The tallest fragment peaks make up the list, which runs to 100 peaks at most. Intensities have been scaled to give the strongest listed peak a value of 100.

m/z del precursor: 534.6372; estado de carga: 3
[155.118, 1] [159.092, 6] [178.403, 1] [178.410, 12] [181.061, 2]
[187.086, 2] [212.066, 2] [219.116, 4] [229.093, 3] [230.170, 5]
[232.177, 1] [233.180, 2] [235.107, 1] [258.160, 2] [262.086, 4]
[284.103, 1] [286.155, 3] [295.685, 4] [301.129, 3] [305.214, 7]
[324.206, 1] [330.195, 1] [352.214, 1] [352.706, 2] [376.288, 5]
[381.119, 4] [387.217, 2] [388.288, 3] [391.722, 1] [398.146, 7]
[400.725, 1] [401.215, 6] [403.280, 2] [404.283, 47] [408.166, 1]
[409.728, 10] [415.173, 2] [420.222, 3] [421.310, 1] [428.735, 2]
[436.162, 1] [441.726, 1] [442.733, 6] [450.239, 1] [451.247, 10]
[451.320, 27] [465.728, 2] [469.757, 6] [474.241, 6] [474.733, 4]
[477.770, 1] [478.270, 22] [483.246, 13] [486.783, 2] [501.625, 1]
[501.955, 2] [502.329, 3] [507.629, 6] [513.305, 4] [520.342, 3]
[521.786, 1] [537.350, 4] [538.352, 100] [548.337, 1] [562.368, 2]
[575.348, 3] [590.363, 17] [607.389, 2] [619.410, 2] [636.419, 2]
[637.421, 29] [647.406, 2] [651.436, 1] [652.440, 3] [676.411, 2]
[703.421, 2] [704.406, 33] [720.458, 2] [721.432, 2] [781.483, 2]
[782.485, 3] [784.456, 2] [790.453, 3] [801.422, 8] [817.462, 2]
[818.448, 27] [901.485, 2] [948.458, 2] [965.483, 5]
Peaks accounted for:
- 451.320: y(1)
- 538.352: y(2)
- 637.421: y(3)
- 784.456: y(4)
- 404.283: b(1)
- 590.363: b(2)
- 704.406: b(3)
- 818.448: b(4)
- 965.483: b(5)
- 520.342: y(2)-H2O
- 619.410: y(3)-H2O
- 720.458: y(4)-CH4SO
- 801.422: b(4)-NH3
- 901.485: b(5)-CH4SO
- 948.458: b(5)-NH3
- 376.288: a(1)
- 562.368: a(2)
- 676.411: a(3)
- 790.453: a(4)
- 513.305: parent-CH4SO+++
- 229.093: internal NN
- 262.086: internal NM[Oxidation]
- 301.129: internal WN
- 415.173: internal WNN
- 159.092: W immonium
- 305.214: tag ion
Potential peptides:
1) [TMTpro]-VWNNM[Oxidation]VSK[TMTpro], 0.99
Elemental formula: C59[13C]14H118N14[15N]4O19S; Theoretical neutral mass: 1600.8892 Da; Error: +0.3 ppm; Bond coverage: 7 of 7; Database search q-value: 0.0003

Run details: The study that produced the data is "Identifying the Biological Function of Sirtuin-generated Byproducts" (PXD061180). Source organism: Homo sapiens. Recorded for this sample: strain: HCT116; material: cell lysate; extract: soluble fraction after 48-58 °C heat gradient; multiplexed treatments: water control, O-acetyl-ADP-ribose, ADP-ribose, nicotinamide, NAD, AMP (1 mM each). The digest was prepared with trypsin. Setup: Orbitrap Fusion Lumos, HCD.